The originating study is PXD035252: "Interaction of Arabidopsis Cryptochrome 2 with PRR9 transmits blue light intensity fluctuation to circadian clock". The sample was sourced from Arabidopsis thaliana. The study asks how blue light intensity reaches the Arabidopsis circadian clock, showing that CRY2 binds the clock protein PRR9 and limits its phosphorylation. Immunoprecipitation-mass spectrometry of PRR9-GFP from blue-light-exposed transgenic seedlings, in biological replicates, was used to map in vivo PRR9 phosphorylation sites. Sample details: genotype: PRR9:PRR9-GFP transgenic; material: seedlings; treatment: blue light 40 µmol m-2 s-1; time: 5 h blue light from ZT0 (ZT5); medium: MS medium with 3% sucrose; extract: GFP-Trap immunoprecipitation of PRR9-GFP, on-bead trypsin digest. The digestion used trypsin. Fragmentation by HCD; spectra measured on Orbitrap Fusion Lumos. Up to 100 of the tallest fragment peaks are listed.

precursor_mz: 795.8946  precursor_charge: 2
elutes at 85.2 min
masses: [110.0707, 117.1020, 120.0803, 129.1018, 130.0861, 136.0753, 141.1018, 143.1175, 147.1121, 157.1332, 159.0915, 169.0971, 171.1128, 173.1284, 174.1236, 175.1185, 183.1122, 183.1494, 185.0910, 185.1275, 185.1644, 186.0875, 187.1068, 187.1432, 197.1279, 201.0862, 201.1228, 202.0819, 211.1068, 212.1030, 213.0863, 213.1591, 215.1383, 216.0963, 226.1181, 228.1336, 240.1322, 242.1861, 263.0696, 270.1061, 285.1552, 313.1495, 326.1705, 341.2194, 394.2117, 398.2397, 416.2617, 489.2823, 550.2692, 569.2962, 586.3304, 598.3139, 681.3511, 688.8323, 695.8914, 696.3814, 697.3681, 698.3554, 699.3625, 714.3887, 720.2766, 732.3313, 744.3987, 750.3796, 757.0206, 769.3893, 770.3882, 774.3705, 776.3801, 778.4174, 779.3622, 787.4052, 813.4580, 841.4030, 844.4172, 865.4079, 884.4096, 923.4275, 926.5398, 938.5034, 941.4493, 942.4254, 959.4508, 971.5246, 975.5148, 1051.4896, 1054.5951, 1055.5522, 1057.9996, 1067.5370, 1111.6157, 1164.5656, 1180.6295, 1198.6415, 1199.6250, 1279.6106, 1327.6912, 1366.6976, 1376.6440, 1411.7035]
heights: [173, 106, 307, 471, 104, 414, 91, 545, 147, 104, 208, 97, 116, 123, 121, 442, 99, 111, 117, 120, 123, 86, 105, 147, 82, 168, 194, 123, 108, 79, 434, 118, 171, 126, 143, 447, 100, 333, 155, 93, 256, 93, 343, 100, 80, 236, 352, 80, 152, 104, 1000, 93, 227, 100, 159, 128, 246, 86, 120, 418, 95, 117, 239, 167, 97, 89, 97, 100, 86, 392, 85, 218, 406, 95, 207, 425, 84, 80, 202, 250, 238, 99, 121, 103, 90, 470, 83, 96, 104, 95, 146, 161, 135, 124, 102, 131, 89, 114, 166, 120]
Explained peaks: 129.1018 y1-H2O, 130.0861 y1-NH3, 147.1121 y1, 159.0915 immonium W, 187.1432 a2, 197.1279 b2-H2O, 215.1383 b2, 550.2692 y5, 688.8323 y12 2+, 750.3796 y7, 841.4030 b7, 865.4079 y8, 1051.4896 y9, 1164.5656 y10, 1279.6106 y11, 1376.6440 y12
Proposed sequence: LTPDLWDTVC(cam)SGVK
Confidence: 99%
Other candidates: none found
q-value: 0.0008
Measured neutral mass: 1589.775 Da
Residues whose order the peaks leave open: L1-T2, T8-V9, C10-V13